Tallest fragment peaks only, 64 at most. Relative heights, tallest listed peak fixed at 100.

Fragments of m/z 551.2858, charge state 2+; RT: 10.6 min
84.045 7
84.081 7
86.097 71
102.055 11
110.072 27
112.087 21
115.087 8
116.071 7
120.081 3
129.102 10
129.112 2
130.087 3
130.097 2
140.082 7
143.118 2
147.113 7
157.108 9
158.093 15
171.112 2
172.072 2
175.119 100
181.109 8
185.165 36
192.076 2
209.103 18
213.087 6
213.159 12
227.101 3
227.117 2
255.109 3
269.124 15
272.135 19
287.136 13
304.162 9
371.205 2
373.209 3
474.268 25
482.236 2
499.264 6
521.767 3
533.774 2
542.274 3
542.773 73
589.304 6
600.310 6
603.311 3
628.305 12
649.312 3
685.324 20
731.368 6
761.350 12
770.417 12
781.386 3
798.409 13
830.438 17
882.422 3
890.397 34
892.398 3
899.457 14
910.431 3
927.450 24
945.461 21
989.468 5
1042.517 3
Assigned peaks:
175.119	y1+ +R
304.162	y2+ +E
474.268	y4+ +GI
603.311	y5+ +E
731.368	y6+ +Q
830.438	y7+ +V
945.461	y8+ +D
272.135	b2+ +RD
371.205	b3+ +V
499.264	b4+ +Q
628.305	b5+ +E
685.324	b6+ +G
798.409	b7+ +I
927.450	b8+ +E
157.108	y1-H2O+
158.093	y1-NH3+
287.136	y2-NH3+
255.109	b2-NH3+
482.236	b4-NH3+
781.386	b7-NH3+
910.431	b8-NH3+
129.112	a1+
600.310	a5+
770.417	a7+
899.457	a8+
542.274	prec-H2O++
542.773	prec-NH3++
143.118	internal GI-CO
171.112	internal GI
84.045	immonium E-H2O
86.097	immonium L/I
102.055	immonium E
112.087	immonium R-NH3
Suggested sequence: RDVQEGIER, probability 99%
Elemental formula: C44H76N16O17; Theoretical neutral mass: 1100.5574 Da; Precursor mass error: -0.4 ppm; Cleavages seen: 8 of 8; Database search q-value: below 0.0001; Protein: UDP-N-acetylmuramoyl-L-alanyl-D-glutamate--2,6-diaminopimelate ligase (murE, Q1D0S5); Location: 320-328; Taxon: Myxococcus xanthus; Residues whose order the peaks leave open: none
Probable second peptide in the scan: IVEGDNNSVR [z=2] - b2+ 213.159, y5+ 589.304, y7+ 761.350, y8+ 890.397, y9+ 989.468

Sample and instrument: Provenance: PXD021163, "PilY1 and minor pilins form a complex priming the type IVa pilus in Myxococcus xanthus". In terms of species, the sample is from Myxococcus xanthus DK 1622. Conditions of this sample: strain: DK1622 derivative. The proteins had been digested by trypsin. Spectra were acquired on Q Exactive.